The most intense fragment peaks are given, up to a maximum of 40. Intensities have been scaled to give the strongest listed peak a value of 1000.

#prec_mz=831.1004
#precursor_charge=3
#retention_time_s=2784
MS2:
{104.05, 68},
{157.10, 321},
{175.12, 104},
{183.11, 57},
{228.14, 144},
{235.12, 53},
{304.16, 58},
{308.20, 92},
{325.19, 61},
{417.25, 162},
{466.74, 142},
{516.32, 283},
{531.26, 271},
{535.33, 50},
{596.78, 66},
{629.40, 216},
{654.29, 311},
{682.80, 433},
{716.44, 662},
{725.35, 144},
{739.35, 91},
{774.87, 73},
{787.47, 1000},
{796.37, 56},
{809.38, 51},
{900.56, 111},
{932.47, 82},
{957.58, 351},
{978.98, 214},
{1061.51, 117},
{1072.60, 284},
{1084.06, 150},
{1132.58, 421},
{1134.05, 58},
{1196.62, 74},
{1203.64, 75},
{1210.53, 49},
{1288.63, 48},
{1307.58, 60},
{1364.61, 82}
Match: VGAPPLPHFGADEMDGLASLVLER (confident, 99%)
Mods: none; Calculated mass: 2490.2577 Da; Error: +8.7 ppm; Matched intensity: 71%; Bond coverage: 16 of 23; Protein: Molybdopterin-guanine dinucleotide biosynthesis protein B, putative (DVU_0589, Q72EI9); Taxon: Nitratidesulfovibrio vulgaris
Assignments: 104.05 [imm. M], 157.10 [b2], 175.12 [y1], 228.14 [b3], 235.12 [int. PH], 304.16 [y2], 308.20 [int. PPL], 325.19 [b4], 417.25 [y3], 516.32 [y4], 535.33 [b6], 629.40 [y5], 716.44 [y6], 787.47 [y7], 796.37 [b16^2], 900.56 [y8], 957.58 [y9], 978.98 [y18^2], 1072.60 [y10], 1084.06 [y20^2], 1132.58 [y21^2], 1196.62 [y23^2], 1203.64 [y11], 1288.63 [b13]

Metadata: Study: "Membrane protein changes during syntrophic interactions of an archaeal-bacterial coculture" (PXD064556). Organisms in this study: Nitratidesulfovibrio vulgaris str. Hildenborough and Methanococcus maripaludis S2. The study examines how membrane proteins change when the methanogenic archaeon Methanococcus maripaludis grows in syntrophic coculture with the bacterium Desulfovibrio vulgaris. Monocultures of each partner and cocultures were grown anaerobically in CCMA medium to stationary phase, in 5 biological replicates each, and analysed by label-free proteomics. Recorded for this sample: material: whole cells; medium: CCMA medium, anaerobic, 37 °C; time: stationary phase. The proteins were cleaved with trypsin. Which instrument and fragmentation? Orbitrap Exploris 480 and HCD.